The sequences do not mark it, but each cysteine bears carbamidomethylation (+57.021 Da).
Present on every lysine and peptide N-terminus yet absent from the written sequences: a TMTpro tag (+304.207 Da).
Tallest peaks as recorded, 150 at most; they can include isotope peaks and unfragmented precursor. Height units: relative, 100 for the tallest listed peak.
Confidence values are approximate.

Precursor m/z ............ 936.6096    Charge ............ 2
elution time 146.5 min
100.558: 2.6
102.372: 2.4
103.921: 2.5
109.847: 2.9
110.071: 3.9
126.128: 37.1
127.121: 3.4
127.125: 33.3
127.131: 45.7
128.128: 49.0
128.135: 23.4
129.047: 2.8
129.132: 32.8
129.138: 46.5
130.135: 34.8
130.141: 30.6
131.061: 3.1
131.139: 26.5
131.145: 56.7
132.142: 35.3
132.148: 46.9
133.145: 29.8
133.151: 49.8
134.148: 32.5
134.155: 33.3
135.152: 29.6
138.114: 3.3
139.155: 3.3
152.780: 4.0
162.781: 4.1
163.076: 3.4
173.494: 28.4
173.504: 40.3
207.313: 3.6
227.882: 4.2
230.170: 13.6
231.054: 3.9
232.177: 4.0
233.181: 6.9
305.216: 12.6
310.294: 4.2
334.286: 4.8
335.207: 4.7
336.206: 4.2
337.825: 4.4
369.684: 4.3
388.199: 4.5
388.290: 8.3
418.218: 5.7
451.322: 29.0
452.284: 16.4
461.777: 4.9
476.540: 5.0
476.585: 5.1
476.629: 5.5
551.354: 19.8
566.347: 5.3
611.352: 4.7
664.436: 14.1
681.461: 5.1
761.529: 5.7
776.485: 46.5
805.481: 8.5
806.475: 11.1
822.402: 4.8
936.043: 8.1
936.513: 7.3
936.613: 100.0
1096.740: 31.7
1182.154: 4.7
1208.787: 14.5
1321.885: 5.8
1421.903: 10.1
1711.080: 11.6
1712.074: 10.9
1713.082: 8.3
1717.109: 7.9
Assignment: FVIKPIDK, probability 0.99
Modifications: only the fixed ones
Precursor neutral mass: 1871.205 Da
Residues the ladder does not order: P5-I6
Fragment annotation: precursor++ at 936.61, reporter ion at 131.15, reporter ion at 133.15, reporter ion at 128.13, reporter ion at 132.15, reporter ion at 129.14, y(4) at 776.49, reporter ion at 127.13, reporter ion at 126.13, reporter ion at 132.14, reporter ion at 130.14, reporter ion at 134.16, reporter ion at 127.13, reporter ion at 129.13, reporter ion at 134.15, b(4) at 1096.74, reporter ion at 130.14, reporter ion at 133.15, reporter ion at 135.15, y(1) at 451.32, reporter ion at 131.14, reporter ion at 128.14, b(2) at 551.35, b(1) at 452.28, y(5) at 1208.79, b(3) at 664.44, intact tag at 305.22, b(7) at 1421.90, y(6) at 1321.89, y(2) at 566.35, reporter ion at 127.12

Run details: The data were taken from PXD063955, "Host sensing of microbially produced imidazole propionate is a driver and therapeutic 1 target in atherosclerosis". organism=Mus musculus. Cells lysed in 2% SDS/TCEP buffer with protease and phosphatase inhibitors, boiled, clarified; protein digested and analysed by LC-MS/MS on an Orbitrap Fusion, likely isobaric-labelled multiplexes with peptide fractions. The sample was digested using trypsin. MS2 spectra: HCD, acquired on Orbitrap Fusion.